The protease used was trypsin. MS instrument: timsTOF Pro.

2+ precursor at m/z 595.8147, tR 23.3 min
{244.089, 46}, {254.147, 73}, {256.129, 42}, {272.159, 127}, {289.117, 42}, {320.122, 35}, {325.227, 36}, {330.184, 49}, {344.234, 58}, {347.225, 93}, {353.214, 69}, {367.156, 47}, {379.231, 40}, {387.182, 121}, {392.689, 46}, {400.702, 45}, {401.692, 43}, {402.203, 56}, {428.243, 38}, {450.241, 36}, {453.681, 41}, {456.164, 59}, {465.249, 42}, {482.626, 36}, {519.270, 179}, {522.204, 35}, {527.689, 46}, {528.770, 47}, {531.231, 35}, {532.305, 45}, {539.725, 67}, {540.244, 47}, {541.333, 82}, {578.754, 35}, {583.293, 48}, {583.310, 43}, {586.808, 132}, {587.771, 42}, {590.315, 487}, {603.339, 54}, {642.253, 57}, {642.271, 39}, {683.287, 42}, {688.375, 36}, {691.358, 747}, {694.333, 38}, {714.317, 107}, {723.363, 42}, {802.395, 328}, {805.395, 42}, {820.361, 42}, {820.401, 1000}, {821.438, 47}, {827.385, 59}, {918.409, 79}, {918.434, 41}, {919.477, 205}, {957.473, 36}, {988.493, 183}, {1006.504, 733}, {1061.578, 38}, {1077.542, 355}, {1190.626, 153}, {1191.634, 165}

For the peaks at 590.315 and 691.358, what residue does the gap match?
A residue mass of 101.048, that of threonine (T), matches the observed gap of 101.043.

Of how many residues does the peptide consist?
It has 12 residues.

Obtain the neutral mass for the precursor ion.
Mass (neutral) 1189.615 Da, computed as (m/z − 1.00728) × 2.

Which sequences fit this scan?
  LASVETAGDLSK (confidence 99%)

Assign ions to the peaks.
254.147 = b3-H2O | 272.159 = b3 | 347.225 = y3 | 353.214 = b4-H2O | 387.182 = int(ASVE) | 519.270 = y5 | 583.310 = b6-H2O | 586.808 = p-H2O++ | 590.315 = y6 | 691.358 = y7 | 802.395 = y8-H2O | 820.401 = y8 | 919.477 = y9 | 957.473 = b10 | 988.493 = y10-H2O | 1006.504 = y10 | 1077.542 = y11 | 1190.626 = p | 1191.634 = p isotope

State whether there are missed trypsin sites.
None were missed.